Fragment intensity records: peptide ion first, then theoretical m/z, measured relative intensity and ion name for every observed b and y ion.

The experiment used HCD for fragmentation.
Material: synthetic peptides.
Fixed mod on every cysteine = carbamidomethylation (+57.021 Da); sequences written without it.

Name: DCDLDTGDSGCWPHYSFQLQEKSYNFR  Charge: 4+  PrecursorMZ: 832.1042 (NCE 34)
175.119 | 27 [y1+]; 276.065 | 56 [b2+]; 300.150 | 14 [y4++]; 391.092 | 100 [b3+]
436.230 | 7 [y3+]; 504.176 | 10 [b4+]; 592.807 | 11 [y9++]; 599.294 | 13 [y4+]
616.301 | 6 [y14+++]; 619.203 | 6 [b5+]; 686.326 | 44 [y5+]; 773.886 | 13 [y12++]
812.039 | 14 [y19+++]; 814.421 | 45 [y6+]; 850.382 | 8 [y20+++]; 855.418 | 20 [y13++]
869.389 | 18 [y21+++]; 903.071 | 8 [y22+++]; 923.947 | 19 [y14++]; 941.414 | 9 [y23+++]
943.463 | 28 [y7+]; 972.474 | 84 [y15++]; 1065.513 | 15 [y16++]; 1071.522 | 26 [y8+]
1184.606 | 15 [y9+]; 1217.555 | 10 [y19++]

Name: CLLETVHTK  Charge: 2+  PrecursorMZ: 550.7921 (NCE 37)
147.113 | 8 [y1+]; 248.160 | 32 [y2+]; 274.122 | 100 [b2+]; 385.219 | 91 [y3+]
387.206 | 31 [b3+]; 414.235 | 2 [y7++]; 427.215 | 1 [b7++]; 484.288 | 18 [y4+]
516.249 | 2 [b4+]; 585.336 | 39 [y5+]; 617.296 | 1 [b5+]; 714.378 | 51 [y6+]
716.365 | 1 [b6+]; 827.462 | 83 [y7+]; 853.424 | 1 [b7+]; 940.546 | 9 [y8+]

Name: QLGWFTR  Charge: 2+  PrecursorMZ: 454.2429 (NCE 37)
175.119 | 37 [y1+]; 242.150 | 3 [b2+]; 276.167 | 23 [y2+]; 299.171 | 2 [b3+]
305.161 | 1 [y4++]; 423.235 | 74 [y3+]; 609.314 | 14 [y4+]; 666.336 | 100 [y5+]
779.420 | 12 [y6+]

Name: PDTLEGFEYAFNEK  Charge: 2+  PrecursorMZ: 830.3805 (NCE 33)
147.113 | 15 [y1+]; 213.087 | 79 [b2+]; 276.155 | 11 [y2+]; 314.135 | 100 [b3+]
390.198 | 40 [y3+]; 427.219 | 13 [b4+]; 537.267 | 37 [y4+]; 556.261 | 11 [b5+]
608.304 | 27 [y5+]; 613.283 | 6 [b6+]; 760.351 | 5 [b7+]; 771.367 | 21 [y6+]
889.394 | 4 [b8+]; 900.410 | 21 [y7+]; 1047.478 | 6 [y8+]; 1104.500 | 47 [y9+]
1233.542 | 34 [y10+]; 1346.626 | 7 [y11+]; 1447.674 | 5 [y12+]; 1562.701 | 6 [y13+]

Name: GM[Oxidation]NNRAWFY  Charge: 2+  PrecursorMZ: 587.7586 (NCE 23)
182.081 | 41 [y1+]; 205.064 | 6 [b2+]; 319.107 | 1 [b3+]; 329.150 | 78 [y2+]
330.648 | 1 [b6++]; 423.687 | 20 [b7++]; 433.150 | 1 [b4+]; 497.222 | 75 [b8++]
515.229 | 6 [y3+]; 559.248 | 1 [y8++]; 586.266 | 1 [y4+]; 589.251 | 9 [b5+]
660.288 | 19 [b6+]; 742.367 | 3 [y5+]; 846.368 | 100 [b7+]; 856.410 | 3 [y6+]
970.453 | 16 [y7+]; 993.436 | 41 [b8+]

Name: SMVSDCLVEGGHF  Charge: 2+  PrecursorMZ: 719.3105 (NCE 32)
166.086 | 3 [y1+]; 219.080 | 100 [b2+]; 303.145 | 27 [y2+]; 318.148 | 17 [b3+]
360.167 | 10 [y3+]; 405.180 | 3 [b4+]; 417.188 | 41 [y4+]; 459.711 | 2 [y8++]
520.207 | 1 [b5+]; 546.231 | 41 [y5+]; 560.740 | 1 [y10++]; 610.274 | 3 [y11++]
645.299 | 36 [y6+]; 680.238 | 1 [b6+]; 758.383 | 18 [y7+]; 793.322 | 1 [b7+]
918.414 | 19 [y8+]; 1033.441 | 22 [y9+]; 1120.473 | 57 [y10+]; 1219.541 | 19 [y11+]